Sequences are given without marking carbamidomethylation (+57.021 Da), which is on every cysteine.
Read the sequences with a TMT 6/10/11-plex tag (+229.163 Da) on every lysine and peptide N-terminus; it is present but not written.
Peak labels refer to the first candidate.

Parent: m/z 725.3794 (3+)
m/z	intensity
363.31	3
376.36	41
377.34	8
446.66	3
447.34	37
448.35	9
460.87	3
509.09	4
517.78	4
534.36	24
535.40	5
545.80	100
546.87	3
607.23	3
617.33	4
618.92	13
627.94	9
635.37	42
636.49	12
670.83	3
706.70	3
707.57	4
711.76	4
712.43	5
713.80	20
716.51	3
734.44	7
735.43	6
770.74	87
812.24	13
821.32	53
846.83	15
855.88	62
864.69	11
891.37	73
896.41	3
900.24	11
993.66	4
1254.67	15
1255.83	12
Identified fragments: 376.36 -> y1 +K, 447.34 -> y2 +A, 534.36 -> y3 +S, 635.37 -> y4 +T, 734.44 -> y5 +V, 460.87 -> y6^2 +W, 891.37 -> y13^2, 1254.67 -> b8, 627.94 -> b8^2, 770.74 -> b10^2 +WV, 821.32 -> b11^2 +T, 864.69 -> b12^2 +S, 900.24 -> b13^2 +A, 617.33 -> y4-H2O, 716.51 -> y5-H2O, 618.92 -> b8-H2O^2, 377.34 -> y1 13C, 448.35 -> y2 13C, 535.40 -> y3 13C, 636.49 -> y4 13C, 1255.83 -> b8 13C
What it could be:
  YTIQECTEWVTSAK (0.99)
Calculated mass: 2173.1131 Da | Precursor mass error: +1.5 ppm | Bond coverage: 7 of 13 | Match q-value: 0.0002 | Protein match: Guanine nucleotide-binding protein (PAPYR_234, A0ABQ8UVT2) | Position in protein: 146-159 | Taxon: Paratrimastix pyriformis | Measured neutral mass: 2173.116 Da | Residues the ladder does not order: T2-E8

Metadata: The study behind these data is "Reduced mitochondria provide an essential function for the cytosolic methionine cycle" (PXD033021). The sample is from Paratrimastix pyriformis. Recorded for this sample: material: cells; tmt channels: differential centrifugation subcellular fractions (LOPIT). For digestion, trypsin was used. Mass spectrometer: Orbitrap Fusion. Fragmentation method: CID. The fragment scans are low resolution (about ±0.5 m/z).